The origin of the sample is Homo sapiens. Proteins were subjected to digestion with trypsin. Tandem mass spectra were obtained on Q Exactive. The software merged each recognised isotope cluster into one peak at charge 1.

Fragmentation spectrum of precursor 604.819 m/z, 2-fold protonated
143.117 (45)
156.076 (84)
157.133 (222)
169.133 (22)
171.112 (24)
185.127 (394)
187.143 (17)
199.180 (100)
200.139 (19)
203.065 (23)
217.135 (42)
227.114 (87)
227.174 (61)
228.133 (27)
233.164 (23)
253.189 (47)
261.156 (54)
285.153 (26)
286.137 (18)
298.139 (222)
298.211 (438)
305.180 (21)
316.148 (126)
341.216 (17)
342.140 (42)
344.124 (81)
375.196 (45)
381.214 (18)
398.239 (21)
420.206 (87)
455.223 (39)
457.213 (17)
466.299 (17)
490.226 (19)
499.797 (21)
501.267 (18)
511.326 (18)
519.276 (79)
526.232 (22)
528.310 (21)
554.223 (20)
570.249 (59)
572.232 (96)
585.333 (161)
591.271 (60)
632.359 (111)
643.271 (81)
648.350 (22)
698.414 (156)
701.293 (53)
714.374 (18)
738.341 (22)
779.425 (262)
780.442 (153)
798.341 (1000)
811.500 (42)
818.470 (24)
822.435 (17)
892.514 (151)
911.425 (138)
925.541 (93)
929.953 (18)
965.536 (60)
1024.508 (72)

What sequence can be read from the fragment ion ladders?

Converting the precursor at m/z 604.819 (2+) to neutral mass gives 1207.623 Da.

y series, C-terminal end first, starting from the mass of water plus a proton (19.018):
y1 156.076: +137.058 = H
y2 227.114: +71.038 = A
y3 342.140: +115.026 = D
y4 455.223: +113.083 = L/I
y5 570.249: +115.026 = D
y6 701.293: +131.044 = M
y7 798.341: +97.048 = P
y8 911.425: +113.084 = L/I
y9 1024.508: +113.083 = L/I
How far from the last y ion to MH+? 184.12 = a gap that could be A + L/I

The b series goes from the N-terminus, and its starting value is a proton (1.007):
b2 185.127: +184.120 = a gap that could be A + L/I
b3 298.211: +113.084 = L/I

Combined: <gap 184.120>LLPMDLDAH. These steps give only the mass of each gap. Any L could be I.

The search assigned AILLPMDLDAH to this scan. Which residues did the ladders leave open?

Gap 184.120 -> AI (184.121)
Peptide mass: 1207.627 Da (calculated).

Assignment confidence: near certain
Peak identities: 156.076 (y1+) | 157.133 (a2+) | 185.127 (b2+) | 199.180 (int IL-CO) | 227.114 (y2+) | 227.174 (int IL) | 298.211 (b3+) | 342.140 (y3+) | 344.124 (int PMD) | 455.223 (y4+) | 457.213 (int LPMD) | 570.249 (y5+) | 572.232 (int PMDLD) | 643.271 (int PMDLDA) | 701.293 (y6+) | 798.341 (y7+) | 911.425 (y8+) | 1024.508 (y9+)